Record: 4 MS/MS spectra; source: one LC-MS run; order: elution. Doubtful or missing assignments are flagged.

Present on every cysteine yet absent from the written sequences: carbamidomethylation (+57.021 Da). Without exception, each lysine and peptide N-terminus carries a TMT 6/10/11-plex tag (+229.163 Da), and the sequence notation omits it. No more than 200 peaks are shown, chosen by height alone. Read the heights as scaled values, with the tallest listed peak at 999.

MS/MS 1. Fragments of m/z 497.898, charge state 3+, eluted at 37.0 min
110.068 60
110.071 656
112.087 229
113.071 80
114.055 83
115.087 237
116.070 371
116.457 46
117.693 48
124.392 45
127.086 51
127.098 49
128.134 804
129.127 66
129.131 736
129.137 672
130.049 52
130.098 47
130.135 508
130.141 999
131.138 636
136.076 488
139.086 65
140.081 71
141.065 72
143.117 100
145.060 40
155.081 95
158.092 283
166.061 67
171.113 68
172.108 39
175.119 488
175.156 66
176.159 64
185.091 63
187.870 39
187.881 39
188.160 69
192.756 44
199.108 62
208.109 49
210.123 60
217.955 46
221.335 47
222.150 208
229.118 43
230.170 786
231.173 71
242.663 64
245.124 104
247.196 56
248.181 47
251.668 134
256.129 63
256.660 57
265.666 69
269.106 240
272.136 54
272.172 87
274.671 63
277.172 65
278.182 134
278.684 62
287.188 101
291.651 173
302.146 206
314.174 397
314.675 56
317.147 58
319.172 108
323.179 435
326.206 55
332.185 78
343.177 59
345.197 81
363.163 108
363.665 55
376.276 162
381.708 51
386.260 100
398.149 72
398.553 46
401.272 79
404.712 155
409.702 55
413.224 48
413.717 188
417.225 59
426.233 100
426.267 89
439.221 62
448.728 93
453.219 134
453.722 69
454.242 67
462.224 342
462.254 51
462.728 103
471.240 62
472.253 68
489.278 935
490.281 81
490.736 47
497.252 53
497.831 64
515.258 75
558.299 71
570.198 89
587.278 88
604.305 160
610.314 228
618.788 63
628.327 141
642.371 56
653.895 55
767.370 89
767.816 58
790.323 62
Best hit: GRS[+79.9663]DYDGIGSR (0.98)
Organism: Homo sapiens
Neutral mass: 1490.672 Da
Peak annotations: reporter at 130.141, y5 at 489.278, reporter at 128.134, whole tag at 230.170, reporter at 129.131, reporter at 129.137, reporter at 131.138, reporter at 130.135, imm. Y at 136.076, y1 at 175.119, b4-H3PO4++ at 314.174, y1-NH3 at 158.092, imm. R-NH3 at 112.087, b2++ at 222.150, y3-NH3 at 302.146, y6 at 604.305, b6-H3PO4++ at 453.219, b4++ at 363.163, y3 at 319.172, y2-NH3 at 245.124, b1 at 287.188, b2-NH3 at 426.267, y7 at 767.370, y6-NH3 at 587.278, y5 M+1 at 490.281, whole tag M+1 at 231.173, b6-H3PO4++ M+1 at 453.722, y5-NH3 at 472.253, reporter at 129.127, b3-H3PO4++ at 256.660, b4-H3PO4++ M+1 at 314.675, b4++ M+1 at 363.665

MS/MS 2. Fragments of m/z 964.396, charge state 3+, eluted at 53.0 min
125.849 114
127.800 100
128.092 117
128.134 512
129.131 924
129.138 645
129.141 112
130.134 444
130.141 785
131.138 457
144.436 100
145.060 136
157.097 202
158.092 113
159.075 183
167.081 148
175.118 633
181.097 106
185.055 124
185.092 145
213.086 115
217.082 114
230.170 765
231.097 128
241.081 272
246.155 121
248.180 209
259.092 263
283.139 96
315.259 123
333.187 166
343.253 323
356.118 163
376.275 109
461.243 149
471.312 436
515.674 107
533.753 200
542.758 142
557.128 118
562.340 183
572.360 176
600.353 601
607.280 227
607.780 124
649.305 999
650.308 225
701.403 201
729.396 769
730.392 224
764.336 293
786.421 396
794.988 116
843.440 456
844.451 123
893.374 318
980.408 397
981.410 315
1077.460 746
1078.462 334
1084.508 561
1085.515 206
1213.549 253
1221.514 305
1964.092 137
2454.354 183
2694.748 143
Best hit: LQEEGGGS[+79.9663]DEEETGSPSEDGMQSAR (0.99)
Organism: Homo sapiens
Neutral mass: 2890.166 Da
Peak annotations: y6 at 649.305, reporter at 129.131, reporter at 130.141, b4 at 729.396, whole tag at 230.170, y10 at 1077.460, reporter at 129.138, y1 at 175.118, b3 at 600.353, b9-H3PO4 at 1084.508, reporter at 128.134, reporter at 131.138, b6 at 843.440, reporter at 130.134, b2 at 471.312, y9 at 980.408, b5 at 786.421, y10 M+1 at 1078.462, b1 at 343.253, y8 at 893.374, y9 M+1 at 981.410, y12 at 1221.514, y7 at 764.336, int EE-H2O at 241.081, int EE at 259.092, b10-H3PO4 at 1213.549, y6 M+1 at 650.308, b9-H3PO4 M+1 at 1085.515, int SP-CO at 157.097, a4 at 701.403, int TG at 159.075, a3 at 572.360, y3 at 333.187, y4 at 461.243, int SP-H2O at 167.081, int SP at 185.092, int GS at 145.060, int ET at 231.097, b6 M+1 at 844.451, a1 at 315.259, y2 at 246.155, int ET-H2O at 213.086, int SE at 217.082, y1-NH3 at 158.092, reporter at 129.141

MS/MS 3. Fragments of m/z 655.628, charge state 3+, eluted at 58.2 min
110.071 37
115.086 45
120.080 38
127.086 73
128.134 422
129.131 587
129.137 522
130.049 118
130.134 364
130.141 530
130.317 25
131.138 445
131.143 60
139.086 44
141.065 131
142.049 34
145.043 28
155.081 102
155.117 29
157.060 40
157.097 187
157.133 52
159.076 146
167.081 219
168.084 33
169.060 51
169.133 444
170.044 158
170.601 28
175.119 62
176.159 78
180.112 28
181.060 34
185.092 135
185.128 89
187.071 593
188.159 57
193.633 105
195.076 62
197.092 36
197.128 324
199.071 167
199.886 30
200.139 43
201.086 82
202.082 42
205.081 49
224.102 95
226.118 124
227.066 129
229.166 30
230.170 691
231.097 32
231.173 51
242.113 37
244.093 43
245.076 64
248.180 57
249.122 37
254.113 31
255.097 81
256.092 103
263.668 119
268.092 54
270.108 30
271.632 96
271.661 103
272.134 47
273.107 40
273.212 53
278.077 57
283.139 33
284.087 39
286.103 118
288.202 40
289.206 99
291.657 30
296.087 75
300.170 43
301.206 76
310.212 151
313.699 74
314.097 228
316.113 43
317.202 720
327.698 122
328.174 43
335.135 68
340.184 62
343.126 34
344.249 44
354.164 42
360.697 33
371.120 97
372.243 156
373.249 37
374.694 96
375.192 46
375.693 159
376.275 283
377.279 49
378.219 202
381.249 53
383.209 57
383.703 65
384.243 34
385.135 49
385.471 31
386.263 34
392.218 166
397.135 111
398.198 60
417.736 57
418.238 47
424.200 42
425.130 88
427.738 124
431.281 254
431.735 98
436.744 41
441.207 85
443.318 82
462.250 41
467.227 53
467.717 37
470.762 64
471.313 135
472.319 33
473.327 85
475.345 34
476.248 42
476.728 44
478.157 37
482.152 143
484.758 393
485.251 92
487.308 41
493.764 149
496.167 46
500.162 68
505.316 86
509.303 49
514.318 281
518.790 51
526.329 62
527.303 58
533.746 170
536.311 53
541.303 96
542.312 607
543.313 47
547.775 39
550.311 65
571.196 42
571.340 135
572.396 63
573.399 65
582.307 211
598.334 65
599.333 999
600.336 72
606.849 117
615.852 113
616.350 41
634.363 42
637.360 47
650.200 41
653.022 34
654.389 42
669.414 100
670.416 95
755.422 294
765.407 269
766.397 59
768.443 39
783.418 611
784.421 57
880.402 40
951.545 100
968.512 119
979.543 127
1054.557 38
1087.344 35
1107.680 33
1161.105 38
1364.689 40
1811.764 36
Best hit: SPQGPSPVLAEDS[+79.9663]EGEG (0.90)
Organism: Homo sapiens
Neutral mass: 1963.862 Da
Peak annotations: b4 at 599.333, b1 at 317.202, whole tag at 230.170, b6 at 783.418, b3 at 542.312, y2-H2O at 187.071, reporter at 129.131, reporter at 130.141, reporter at 129.137, reporter at 131.138, reporter at 128.134, reporter at 130.134, a6 at 755.422, a3 at 514.318, b6-H2O at 765.407, b4-NH3 at 582.307, int PVL at 310.212, a4 at 571.340, b8 at 979.543, a8 at 951.545, a1 at 289.206, int GPS-H2O at 224.102, b4 M+1 at 600.336, reporter at 131.143, b6-NH3 at 766.397, b6 M+1 at 784.421, int PVLA at 381.249, int PQGPS at 467.227, whole tag M+1 at 231.173, y2 at 205.081, b3 M+1 at 543.313, y3-H2O at 244.093, int AED at 316.113, int GPS at 242.113, a2 at 386.263, int PQG at 283.139

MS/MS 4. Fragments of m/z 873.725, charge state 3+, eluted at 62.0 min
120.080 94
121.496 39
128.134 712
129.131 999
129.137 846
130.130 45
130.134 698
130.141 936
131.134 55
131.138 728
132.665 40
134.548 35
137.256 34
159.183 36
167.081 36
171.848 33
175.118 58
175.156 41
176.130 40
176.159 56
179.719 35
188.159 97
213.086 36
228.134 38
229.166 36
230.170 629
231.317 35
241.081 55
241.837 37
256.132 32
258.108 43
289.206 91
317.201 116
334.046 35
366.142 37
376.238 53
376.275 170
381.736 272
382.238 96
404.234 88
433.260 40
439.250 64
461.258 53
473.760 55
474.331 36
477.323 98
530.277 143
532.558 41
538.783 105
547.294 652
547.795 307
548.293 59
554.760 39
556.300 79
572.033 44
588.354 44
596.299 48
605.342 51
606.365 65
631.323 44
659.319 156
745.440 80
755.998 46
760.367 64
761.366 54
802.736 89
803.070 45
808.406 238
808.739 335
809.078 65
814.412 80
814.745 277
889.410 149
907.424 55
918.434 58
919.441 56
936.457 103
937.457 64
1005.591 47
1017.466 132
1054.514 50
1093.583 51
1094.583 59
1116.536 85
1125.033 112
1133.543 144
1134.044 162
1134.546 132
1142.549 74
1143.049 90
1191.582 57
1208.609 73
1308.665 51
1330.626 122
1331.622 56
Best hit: SSGS[+79.9663]ETEQVVDFS[+79.9663]DRETK (0.75); or SSGSET[+79.9663]EQVVDFS[+79.9663]DRETK (0.20)
Same sequence; the site is what is uncertain.
Organism: Homo sapiens
Neutral mass: 2618.153 Da
Peak annotations, taking the likeliest candidate: reporter at 129.131, reporter at 130.141, reporter at 129.137, reporter at 131.138, reporter at 128.134, reporter at 130.134, y7-H3PO4++ at 547.294, whole tag at 230.170, y7-H3PO4++ M+1 at 547.795, y4++ at 381.736, y1 at 376.275, b5-H3PO4 at 659.319, b7-H3PO4 at 889.410, b4-H3PO4 at 530.277, b8-H3PO4 at 1017.466, b11-H3PO4 at 1330.626, b1 at 317.201, y2 at 477.323, y4++ M+1 at 382.238, imm. F at 120.080, a1 at 289.206, b2 at 404.234, b9-H3PO4 at 1116.536, y4-NH3 at 745.440, y8-H3PO4 at 1208.609, y3 at 606.365, y5++ at 439.250, b6-H3PO4 at 760.367, y7-H3PO4 M+1 at 1094.583, y7-H3PO4++ M+2 at 548.293, b11-H3PO4 M+1 at 1331.622, y6-H3PO4++ at 473.760, reporter at 131.134, b6-H3PO4 M+1 at 761.366, b3 at 461.258, a2 at 376.238, y7-H3PO4 at 1093.583, reporter at 130.130, y3-H2O at 588.354, int EQ at 258.108, a3 at 433.260, int QV at 228.134

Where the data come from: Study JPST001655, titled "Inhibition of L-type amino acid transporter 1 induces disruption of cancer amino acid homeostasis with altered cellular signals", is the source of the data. The sample comes from Homo sapiens. Proteolysis was carried out with trypsin. The instrument in this experiment was Q Exactive.